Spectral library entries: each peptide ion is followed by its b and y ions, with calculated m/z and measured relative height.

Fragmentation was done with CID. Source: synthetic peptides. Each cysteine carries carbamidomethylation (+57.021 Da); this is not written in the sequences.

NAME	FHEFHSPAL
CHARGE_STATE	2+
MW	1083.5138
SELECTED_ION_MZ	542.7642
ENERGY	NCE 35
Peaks
203.1390	2 <y2>
262.6450	1 <y5^2>
281.1264	1 <b4^2>
285.1346	33 <b2>
300.1918	19 <y3>
349.6559	1 <b5^2>
387.2238	12 <y4>
393.1719	3 <b6^2>
414.1772	10 <b3>
441.6983	5 <b7^2>
469.2299	18 <y8^2>
477.2169	100 <b8^2>
524.2827	10 <y5>
561.2456	2 <b4>
671.3511	7 <y6>
698.3045	12 <b5>
785.3365	27 <b6>
800.3937	28 <y7>
882.3893	1 <b7>
937.4526	1 <y8>
953.4265	3 <b8>

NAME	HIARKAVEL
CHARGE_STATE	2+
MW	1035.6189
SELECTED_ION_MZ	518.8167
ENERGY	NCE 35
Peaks
251.1503	29 <b2>
261.1445	2 <y2>
280.1761	1 <y5^2>
322.1874	1 <b3>
339.2139	5 <b6^2>
358.2267	2 <y6^2>
360.2129	3 <y3>
388.7481	30 <b7^2>
393.7452	1 <y7^2>
431.2500	5 <y4>
450.2873	18 <y8^2>
453.2694	100 <b8^2>
478.2885	10 <b4>
559.3450	1 <y5>
606.3834	8 <b5>
677.4205	5 <b6>
715.4461	2 <y6>
776.4890	18 <b7>
786.4832	59 <y7>
899.5673	8 <y8>
905.5316	2 <b8>

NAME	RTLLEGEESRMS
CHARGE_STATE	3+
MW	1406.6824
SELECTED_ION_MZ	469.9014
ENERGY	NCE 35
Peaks
186.1237	3 <b3^2>
197.0994	1 <y3^2>
237.0903	5 <y2>
242.6657	1 <b4^2>
258.1561	2 <b2>
305.1367	7 <y5^2>
307.1870	5 <b5^2>
335.6978	6 <b6^2>
369.6580	5 <y6^2>
371.2401	9 <b3>
393.1915	8 <y3>
398.1687	20 <y7^2>
400.2191	25 <b7^2>
462.6900	1 <y8^2>
480.2235	31 <y4>
484.3242	16 <b4>
508.2564	7 <b9^2>
519.2321	1 <y9^2>
586.3069	29 <b10^2>
609.2661	27 <y5>
613.3668	33 <b5>
626.2979	1 <y11^2>
651.8271	100 <b11^2>
670.3882	10 <b6>
738.3087	3 <y6>
795.3301	4 <y7>
799.4308	8 <b7>
924.3727	1 <y8>
928.4734	1 <b8>

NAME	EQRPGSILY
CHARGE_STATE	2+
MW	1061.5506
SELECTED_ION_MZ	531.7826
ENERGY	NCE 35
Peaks
182.0812	50 <y1>
258.1085	2 <b2>
295.1652	66 <y2>
328.1616	1 <b6^2>
384.7036	7 <b7^2>
403.2320	1 <y7^2>
408.2493	9 <y3>
414.2096	16 <b3>
441.2456	100 <b8^2>
467.2613	2 <y8^2>
495.2813	1 <y4>
511.2623	1 <b4>
552.3028	1 <y5>
568.2838	1 <b5>
649.3555	25 <y6>
655.3158	5 <b6>
768.3999	35 <b7>
805.4567	11 <y7>
881.4839	26 <b8>

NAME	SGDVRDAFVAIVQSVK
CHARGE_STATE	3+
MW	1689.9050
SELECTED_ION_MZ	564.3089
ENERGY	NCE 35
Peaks
231.1396	1 <y4^2>
246.1812	4 <y2>
258.1323	1 <b5^2>
260.0877	1 <b3>
280.6738	2 <y5^2>
333.2133	23 <y3>
337.2158	6 <y6^2>
351.1643	1 <b7^2>
359.1561	1 <b4>
372.7343	12 <y7^2>
422.2686	17 <y8^2>
424.6985	14 <b8^2>
461.2718	30 <y4>
474.2327	76 <b9^2>
495.8028	19 <y9^2>
509.7513	100 <b10^2>
515.2573	3 <b5>
560.3402	1 <y5>
566.2933	2 <b11^2>
615.8275	24 <b12^2>
630.2842	1 <b6>
666.8853	3 <y12^2>
673.4243	60 <y6>
679.8568	24 <b13^2>
701.3213	6 <b7>
716.4196	3 <y13^2>
723.3728	17 <b14^2>
744.4614	62 <y7>
772.9070	12 <b15^2>
773.9330	6 <y14^2>
802.4437	1 <y15^2>
843.5298	8 <y8>
848.3897	23 <b8>
947.4581	18 <b9>
990.5983	1 <y9>
1018.4952	18 <b10>
1061.6354	1 <y10>
1131.5793	2 <b11>
1230.6477	1 <b12>

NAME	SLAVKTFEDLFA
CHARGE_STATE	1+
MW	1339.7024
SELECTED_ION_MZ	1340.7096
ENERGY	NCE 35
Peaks
465.2344	1 <y4>
499.3239	2 <b5>
594.2770	1 <y5>
600.3715	6 <b6>
741.3454	1 <y6>
747.4399	6 <b7>
842.3931	2 <y7>
876.4825	11 <b8>
970.4880	12 <y8>
991.5095	24 <b9>
1069.5564	6 <y9>
1104.5935	58 <b10>
1140.5935	5 <y10>
1251.6620	100 <b11>
1253.6776	2 <y11>

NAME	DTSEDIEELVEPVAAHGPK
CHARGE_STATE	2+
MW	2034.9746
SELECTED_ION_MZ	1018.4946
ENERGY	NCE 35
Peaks
301.1870	2 <y3>
304.1139	1 <b3>
433.1565	1 <b4>
438.2459	4 <y4>
453.2456	1 <y9^2>
509.2831	4 <y5>
548.1835	4 <b5>
559.3218	1 <y11^2>
580.3202	8 <y6>
661.2675	7 <b6>
679.3886	2 <y7>
688.3644	1 <y13^2>
744.9065	7 <y14^2>
776.4413	100 <y8>
790.3101	7 <b7>
802.4199	5 <y15^2>
866.9412	3 <y16^2>
868.4047	1 <b16^2>
896.9154	1 <b17^2>
905.4839	93 <y9>
910.4573	4 <y17^2>
919.3527	15 <b8>
945.4418	1 <b18^2>
960.9811	15 <y18^2>
1004.5524	50 <y10>
1032.4368	16 <b9>
1117.6365	30 <y11>
1131.5052	26 <b10>
1246.6790	21 <y12>
1260.5477	16 <b11>
1357.6006	3 <b12>
1375.7216	25 <y13>
1456.6689	2 <b13>
1488.8057	4 <y14>
1527.7061	1 <b14>
1598.7432	1 <b15>
1603.8326	2 <y15>
1732.8752	1 <y16>
1735.8021	7 <b16>
1792.8236	3 <b17>
1819.9072	1 <y17>
1889.8763	1 <b18>

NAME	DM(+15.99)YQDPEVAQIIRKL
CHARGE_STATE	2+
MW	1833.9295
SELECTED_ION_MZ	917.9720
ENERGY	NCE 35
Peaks
260.1969	1 <y2>
263.0696	1 <b2>
416.2980	5 <y3>
421.2845	1 <y7^2>
426.1329	6 <b3>
529.3820	5 <y4>
535.3400	1 <y9^2>
554.1915	6 <b4>
583.8664	13 <y10^2>
641.3799	2 <y11^2>
642.4661	6 <y5>
669.2184	24 <b5>
705.4092	2 <y12^2>
766.2712	1 <b6>
770.5247	7 <y6>
786.9409	12 <y13^2>
788.3772	3 <b13^2>
841.5618	13 <y7>
852.4247	5 <b14^2>
860.4586	38 <y14^2>
895.3138	3 <b7>
940.6302	6 <y8>
994.3823	5 <b8>
1065.4193	3 <b9>
1069.6729	1 <y9>
1166.7256	100 <y10>
1193.4779	2 <b10>
1281.7526	9 <y11>
1306.5620	2 <b11>
1409.8110	1 <y12>
1419.6461	2 <b12>
1572.8744	1 <y13>
1575.7472	1 <b13>
1719.9098	1 <y14>

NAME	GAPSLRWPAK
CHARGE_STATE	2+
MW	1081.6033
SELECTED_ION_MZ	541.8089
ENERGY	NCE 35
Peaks
218.1499	1 <y2>
226.1186	1 <b3>
291.6715	1 <b6^2>
313.1506	1 <b4>
315.2027	3 <y3>
329.1952	1 <y5^2>
385.7372	1 <y6^2>
426.2347	1 <b5>
429.2532	1 <y7^2>
433.2376	1 <b8^2>
468.7561	7 <b9^2>
477.7796	100 <y8^2>
501.2820	3 <y4>
513.2982	16 <y9^2>
582.3358	3 <b6>
657.3831	3 <y5>
768.4152	5 <b7>
770.4672	2 <y6>
857.4992	3 <y7>
865.4679	1 <b8>
936.5050	7 <b9>
954.5519	5 <y8>

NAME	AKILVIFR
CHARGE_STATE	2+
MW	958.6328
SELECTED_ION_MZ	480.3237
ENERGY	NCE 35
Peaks
175.1190	2 <y1>
200.1394	31 <b2>
263.1916	1 <b5^2>
267.6736	1 <y4^2>
313.2234	20 <b3>
322.1874	7 <y2>
324.2156	1 <y5^2>
380.7576	1 <y6^2>
393.2678	1 <b7^2>
426.3075	14 <b4>
435.2714	20 <y3>
444.8051	7 <y7^2>
525.3759	11 <b5>
534.3398	31 <y4>
638.4600	6 <b6>
647.4239	63 <y5>
760.5080	100 <y6>
785.5284	3 <b7>
888.6029	1 <y7>

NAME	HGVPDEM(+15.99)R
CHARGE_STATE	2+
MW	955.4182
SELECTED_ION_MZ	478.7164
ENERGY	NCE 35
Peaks
175.1190	2 <y1>
195.0876	34 <b2>
196.1080	3 <b4^2>
294.1561	38 <b3>
318.1428	1 <b6^2>
322.1544	16 <y2>
332.1420	6 <y5^2>
391.2088	3 <b4>
391.6605	2 <b7^2>
410.1869	3 <y7^2>
451.1969	24 <y3>
506.2358	15 <b5>
566.2239	4 <y4>
635.2784	22 <b6>
663.2767	100 <y5>
762.3451	17 <y6>
782.3138	1 <b7>
819.3665	27 <y7>

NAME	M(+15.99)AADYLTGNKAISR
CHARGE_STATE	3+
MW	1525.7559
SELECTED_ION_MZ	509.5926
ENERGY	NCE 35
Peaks
175.1190	1 <y1>
188.1212	1 <y3^2>
219.0798	10 <b2>
223.6397	1 <y4^2>
262.1510	3 <y2>
287.6872	1 <y5^2>
290.1169	4 <b3>
344.7086	1 <y6^2>
373.2194	5 <y7^2>
375.2350	4 <y3>
405.1439	2 <b4>
423.7432	16 <y8^2>
446.2722	8 <y4>
541.2527	1 <b10^2>
561.8170	14 <y10^2>
568.2072	1 <b5>
574.3671	1 <y5>
576.7713	1 <b11^2>
619.3304	26 <y11^2>
633.3134	1 <b12^2>
654.8489	100 <y12^2>
676.8294	1 <b13^2>
681.2913	2 <b6>
688.4100	1 <y6>
690.3675	27 <y13^2>
745.4315	1 <y7>
782.3389	1 <b7>
839.3604	1 <b8>
846.4792	2 <y8>
953.4033	1 <b9>
959.5632	1 <y9>
1081.4983	1 <b10>
1152.5354	1 <b11>

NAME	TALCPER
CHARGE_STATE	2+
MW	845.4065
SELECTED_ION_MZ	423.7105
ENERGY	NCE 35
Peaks
173.0921	24 <b2>
175.1190	3 <y1>
281.1261	1 <y4^2>
286.1761	16 <b3>
304.1616	1 <y2>
337.6682	100 <y5^2>
373.1867	6 <y6^2>
401.2143	47 <y3>
446.2068	15 <b4>
543.2595	1 <b5>
561.2449	54 <y4>
672.3021	3 <b6>
674.3290	67 <y5>
745.3661	1 <y6>

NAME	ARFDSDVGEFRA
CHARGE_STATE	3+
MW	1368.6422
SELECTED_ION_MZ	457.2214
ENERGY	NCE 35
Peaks
188.1106	1 <b3^2>
197.1159	1 <y3^2>
228.1455	1 <b2>
245.6241	1 <b4^2>
246.1561	2 <y2>
261.6372	1 <y4^2>
290.1479	27 <y5^2>
339.6821	14 <y6^2>
346.6536	5 <b6^2>
375.2139	1 <b3>
393.2245	36 <y3>
396.1878	80 <b7^2>
397.1956	32 <y7^2>
424.6985	16 <b8^2>
440.7116	1 <y8^2>
489.2198	38 <b9^2>
490.2408	4 <b4>
498.2251	1 <y9^2>
522.2671	18 <y4>
562.7540	2 <b10^2>
577.2729	2 <b5>
579.2885	100 <y5>
640.8046	16 <b11^2>
649.8098	1 <y11^2>
678.3569	2 <y6>
692.2998	29 <b6>
791.3682	18 <b7>
793.3839	1 <y7>
848.3897	1 <b8>
880.4159	1 <y8>
977.4323	1 <b9>